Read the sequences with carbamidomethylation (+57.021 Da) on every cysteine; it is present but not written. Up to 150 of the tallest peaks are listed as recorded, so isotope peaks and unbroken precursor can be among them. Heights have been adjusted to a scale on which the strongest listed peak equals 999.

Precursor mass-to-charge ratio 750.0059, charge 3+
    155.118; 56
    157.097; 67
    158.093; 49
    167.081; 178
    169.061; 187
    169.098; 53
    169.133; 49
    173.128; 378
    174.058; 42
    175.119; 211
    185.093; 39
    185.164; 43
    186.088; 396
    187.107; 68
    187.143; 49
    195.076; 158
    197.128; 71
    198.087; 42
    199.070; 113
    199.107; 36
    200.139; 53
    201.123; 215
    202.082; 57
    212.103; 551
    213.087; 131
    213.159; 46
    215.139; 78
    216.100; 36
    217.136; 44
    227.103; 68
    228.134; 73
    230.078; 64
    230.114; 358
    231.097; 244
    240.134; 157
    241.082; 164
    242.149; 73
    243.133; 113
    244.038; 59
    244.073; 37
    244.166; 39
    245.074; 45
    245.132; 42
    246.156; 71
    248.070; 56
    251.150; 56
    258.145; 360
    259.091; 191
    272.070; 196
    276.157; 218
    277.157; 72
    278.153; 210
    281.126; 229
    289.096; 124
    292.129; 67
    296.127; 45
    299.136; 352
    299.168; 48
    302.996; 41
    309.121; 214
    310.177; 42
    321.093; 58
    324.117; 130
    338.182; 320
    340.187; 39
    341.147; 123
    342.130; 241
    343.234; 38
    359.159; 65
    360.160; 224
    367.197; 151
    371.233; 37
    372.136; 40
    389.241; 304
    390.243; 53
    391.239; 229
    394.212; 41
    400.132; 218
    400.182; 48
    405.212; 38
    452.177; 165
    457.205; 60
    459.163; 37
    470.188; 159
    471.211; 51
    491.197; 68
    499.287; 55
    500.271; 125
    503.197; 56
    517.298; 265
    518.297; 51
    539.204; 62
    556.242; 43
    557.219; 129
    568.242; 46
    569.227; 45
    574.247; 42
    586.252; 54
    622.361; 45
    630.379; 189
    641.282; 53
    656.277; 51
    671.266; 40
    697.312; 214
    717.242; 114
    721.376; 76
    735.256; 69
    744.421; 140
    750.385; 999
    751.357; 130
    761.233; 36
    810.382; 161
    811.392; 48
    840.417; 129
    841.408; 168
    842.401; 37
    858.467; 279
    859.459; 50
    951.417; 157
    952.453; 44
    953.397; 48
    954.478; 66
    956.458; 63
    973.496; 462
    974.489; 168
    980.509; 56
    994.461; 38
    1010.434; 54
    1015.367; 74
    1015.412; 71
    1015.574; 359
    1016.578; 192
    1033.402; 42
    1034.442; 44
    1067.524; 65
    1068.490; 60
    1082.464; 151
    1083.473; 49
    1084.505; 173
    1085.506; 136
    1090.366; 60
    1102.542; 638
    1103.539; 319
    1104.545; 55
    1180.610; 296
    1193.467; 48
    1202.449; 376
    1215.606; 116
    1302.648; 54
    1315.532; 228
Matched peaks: y2 = 276.157, y3 = 389.241, y4 = 517.298, y5 = 630.379, y6 = 744.421, y7 = 858.467, y8 = 973.496, y9 = 1102.542, y10 = 1215.606, y11 = 1302.648, b2 = 259.091, b6 = 735.256, b9 = 1033.402, y2-18 = 258.145, y3-18 = 371.233, y4-18 = 499.287, y4-17 = 500.271, y8-17 = 956.458, y9-18 = 1084.505, b2-18 = 241.082, b3-18 = 342.130, b4-18 = 470.188, b5-18 = 557.219, b6-18 = 717.242, b9-18 = 1015.367, a2 = 231.097, int. PNS-18 = 281.126, int. PNS = 299.136, int. DNNL = 457.205, int. SCPN = 459.163, y3 isotope = 390.243, y4 isotope = 518.297, y9-18 isotope = 1085.506, y9 isotope = 1103.539, y9 2nd isotope = 1104.545
Plausible peptides:
1. EETQSCPNSLEDNNLQLEK | very strong, 99%
PTMs: only the fixed ones | Monoisotopic mass: 2246.9961 Da | Mass error: -0.1 ppm | Bonds covered: 12 of 18 | From protein: Protein Spindly (SPDL1, Q96EA4) | Position in protein: 485-503 | Order not fixed by the main ion series: T3-C6, P7-N8, E18-K19

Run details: Sample organism: Homo sapiens. Recorded for this sample: material: cell line; strain: CAOV3. The peptides result from digestion with trypsin. Spectra were acquired by HCD fragmentation.